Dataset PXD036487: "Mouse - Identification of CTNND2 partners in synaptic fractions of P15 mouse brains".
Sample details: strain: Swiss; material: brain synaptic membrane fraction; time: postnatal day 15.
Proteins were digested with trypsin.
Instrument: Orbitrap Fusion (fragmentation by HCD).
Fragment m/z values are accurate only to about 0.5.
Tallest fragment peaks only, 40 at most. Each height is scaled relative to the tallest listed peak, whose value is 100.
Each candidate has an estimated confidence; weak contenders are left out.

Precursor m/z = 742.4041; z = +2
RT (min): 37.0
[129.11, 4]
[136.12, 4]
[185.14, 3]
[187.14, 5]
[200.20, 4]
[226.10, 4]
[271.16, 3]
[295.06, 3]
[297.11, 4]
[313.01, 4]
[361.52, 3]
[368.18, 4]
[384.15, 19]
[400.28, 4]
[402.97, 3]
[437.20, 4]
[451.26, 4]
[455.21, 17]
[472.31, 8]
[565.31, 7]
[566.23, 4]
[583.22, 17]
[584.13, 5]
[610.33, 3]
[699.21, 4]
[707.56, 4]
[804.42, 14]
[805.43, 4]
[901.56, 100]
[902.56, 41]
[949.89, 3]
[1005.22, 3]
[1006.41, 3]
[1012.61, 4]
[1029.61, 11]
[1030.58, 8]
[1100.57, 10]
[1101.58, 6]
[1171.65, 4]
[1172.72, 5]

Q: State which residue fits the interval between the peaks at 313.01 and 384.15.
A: The separation is 71.14, consistent with alanine (A) at residue mass 71.04.

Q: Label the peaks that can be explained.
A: 185.14 [b2], 295.06 [b3-H2O], 313.01 [b3], 384.15 [b4], 400.28 [y4], 437.20 [b5-H2O], 451.26 [y9++], 455.21 [b5], 565.31 [b6-H2O], 583.22 [b6], 584.13 [b6 13C], 610.33 [y6], 804.42 [y8], 805.43 [y8 13C], 901.56 [y9], 902.56 [y9 13C], 1012.61 [y10-NH3], 1029.61 [y10], 1030.58 [y10 13C], 1100.57 [y11], 1101.58 [y11 13C], 1171.65 [y12]

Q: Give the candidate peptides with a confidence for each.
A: SPQAAQPPPPLPGAR
ID confidence: confident, 99%

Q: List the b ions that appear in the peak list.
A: b2, b3, b4, b5 and b6.

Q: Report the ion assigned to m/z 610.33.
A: The peak at m/z 610.33 is assigned to y6, which represents the last 6 residues (PLPGAR), charge 1+.